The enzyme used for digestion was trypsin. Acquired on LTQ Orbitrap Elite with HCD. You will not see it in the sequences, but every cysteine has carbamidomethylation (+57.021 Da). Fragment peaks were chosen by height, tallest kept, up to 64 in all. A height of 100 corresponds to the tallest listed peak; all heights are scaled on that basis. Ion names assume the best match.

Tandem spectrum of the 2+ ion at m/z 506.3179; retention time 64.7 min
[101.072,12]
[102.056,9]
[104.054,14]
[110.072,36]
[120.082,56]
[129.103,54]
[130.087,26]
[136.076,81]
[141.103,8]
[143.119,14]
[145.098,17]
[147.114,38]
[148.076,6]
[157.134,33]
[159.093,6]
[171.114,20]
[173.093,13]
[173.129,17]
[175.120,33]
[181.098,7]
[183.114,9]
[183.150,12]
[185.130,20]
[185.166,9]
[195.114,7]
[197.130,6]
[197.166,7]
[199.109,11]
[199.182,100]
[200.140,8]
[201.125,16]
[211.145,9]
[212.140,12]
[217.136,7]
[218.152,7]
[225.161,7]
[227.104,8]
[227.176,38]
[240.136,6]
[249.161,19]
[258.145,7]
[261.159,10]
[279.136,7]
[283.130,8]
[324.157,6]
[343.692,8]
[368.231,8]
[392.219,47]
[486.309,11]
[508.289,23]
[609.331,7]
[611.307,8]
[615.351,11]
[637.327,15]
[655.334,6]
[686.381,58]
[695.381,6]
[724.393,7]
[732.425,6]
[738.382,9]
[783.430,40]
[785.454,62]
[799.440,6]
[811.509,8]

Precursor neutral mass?
(m/z − 1.00728) × 2 = 1010.621 Da.

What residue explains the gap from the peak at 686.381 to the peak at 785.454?
Delta = 99.073; match: valine (V) (residue mass 99.068).

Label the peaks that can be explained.
- y1, 175.120
- y4, 486.309
- y5, 615.351
- y6, 686.381
- y6^2, 343.692
- y7, 785.454
- b2, 227.176
- y3-NH3, 368.231
- a2, 199.182
- E immonium, 102.056

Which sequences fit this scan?
IIVAETPLR
Est. probability: 99%
Other candidates: none found

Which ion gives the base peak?
At m/z 199.182: a2, corresponding to the first 2 residues (II), charge 1+, minus CO.